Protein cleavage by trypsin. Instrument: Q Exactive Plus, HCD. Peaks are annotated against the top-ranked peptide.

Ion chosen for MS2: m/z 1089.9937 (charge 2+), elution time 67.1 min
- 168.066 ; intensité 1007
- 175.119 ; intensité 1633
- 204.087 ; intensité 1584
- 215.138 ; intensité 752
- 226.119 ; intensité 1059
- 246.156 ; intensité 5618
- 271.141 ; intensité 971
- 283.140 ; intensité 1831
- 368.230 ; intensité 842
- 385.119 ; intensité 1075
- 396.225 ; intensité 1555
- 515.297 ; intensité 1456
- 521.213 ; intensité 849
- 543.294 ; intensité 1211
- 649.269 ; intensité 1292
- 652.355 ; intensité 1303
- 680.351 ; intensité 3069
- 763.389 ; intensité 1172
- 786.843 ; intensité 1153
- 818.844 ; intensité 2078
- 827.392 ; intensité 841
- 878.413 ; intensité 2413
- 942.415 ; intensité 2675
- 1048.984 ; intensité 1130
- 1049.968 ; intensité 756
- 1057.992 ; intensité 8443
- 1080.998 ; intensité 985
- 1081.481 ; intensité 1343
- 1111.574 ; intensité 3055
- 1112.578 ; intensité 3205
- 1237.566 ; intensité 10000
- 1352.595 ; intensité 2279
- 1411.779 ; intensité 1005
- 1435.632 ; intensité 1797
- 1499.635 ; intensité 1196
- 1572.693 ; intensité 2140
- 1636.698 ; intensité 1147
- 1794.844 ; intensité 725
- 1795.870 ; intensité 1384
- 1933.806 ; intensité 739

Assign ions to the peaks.
175.12,y1 +R
246.16,y2 +A
521.21,y4 +C[Carbamidomethyl]D
649.27,y5 +Q
1237.57,y11
1352.60,y12 +D
1499.64,y13 +M[Oxidation]
1636.70,y14 +H
818.84,y14^2+
283.14,b3 +GPQ
396.23,b4 +L
543.29,b5 +F
680.35,b6 +H
827.39,b7 +M[Oxidation]
942.42,b8 +D
1933.81,b17
1435.63,y13-CH4SO
1572.69,y14-CH4SO
786.84,y14-CH4SO^2+
763.39,b7-CH4SO
878.41,b8-CH4SO
368.23,a4
515.30,a5
652.36,a6
1057.99,p-CH4SO^2+
1081.00,p-H2O^2+
1081.48,p-NH3^2+
226.12,internal-PQ

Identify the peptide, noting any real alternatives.
#1 GPQLFHM[Oxidation]DPSGTFVQC[Carbamidomethyl]DAR (99%)

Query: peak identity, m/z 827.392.
The peak at m/z 827.392 is assigned to b7, which represents the first 7 residues (GPQLFHM), charge 1+.

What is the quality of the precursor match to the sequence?
That is an error of +4.9 ppm, since the calculated m/z is 1089.9884.

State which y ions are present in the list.
y1, y2, y4, y5, y11, y12, y13 and y14.